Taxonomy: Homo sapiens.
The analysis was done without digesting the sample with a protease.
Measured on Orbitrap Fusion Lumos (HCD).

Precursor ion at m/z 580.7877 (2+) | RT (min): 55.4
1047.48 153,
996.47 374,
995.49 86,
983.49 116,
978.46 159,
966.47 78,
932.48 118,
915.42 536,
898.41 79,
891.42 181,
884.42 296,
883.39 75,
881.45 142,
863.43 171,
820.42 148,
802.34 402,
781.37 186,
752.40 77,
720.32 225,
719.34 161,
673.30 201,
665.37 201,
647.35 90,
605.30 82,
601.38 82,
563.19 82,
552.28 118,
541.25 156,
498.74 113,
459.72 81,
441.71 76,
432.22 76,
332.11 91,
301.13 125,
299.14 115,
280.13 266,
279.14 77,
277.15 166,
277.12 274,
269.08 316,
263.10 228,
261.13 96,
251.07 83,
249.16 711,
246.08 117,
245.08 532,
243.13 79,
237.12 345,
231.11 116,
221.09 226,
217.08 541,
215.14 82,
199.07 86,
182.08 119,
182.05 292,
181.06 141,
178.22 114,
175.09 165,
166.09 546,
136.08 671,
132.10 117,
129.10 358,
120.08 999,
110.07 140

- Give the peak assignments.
  120.08 immonium F
136.08 immonium Y
166.09 y1
249.16 a2
263.10 y2-NH3
277.15 b2
280.13 y2
432.22 b7-H2O++
552.28 b4
601.38 b5-CH4SO
647.35 b5-H2O
665.37 b5
752.40 b6
820.42 y7-CH4SO
863.43 b7-H2O
881.45 b7
884.42 y7
978.46 b8-NH3
983.49 y8-CH4SO
995.49 b8
1047.48 y8

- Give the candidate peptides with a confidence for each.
  1) LYKM[+15.9949]LSENF | confident, 99%

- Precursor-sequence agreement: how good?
  By calculation the m/z is 580.7864, which means an error of +2.2 ppm.

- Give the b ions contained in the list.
  b2, b4, b5, b6, b7 and b8.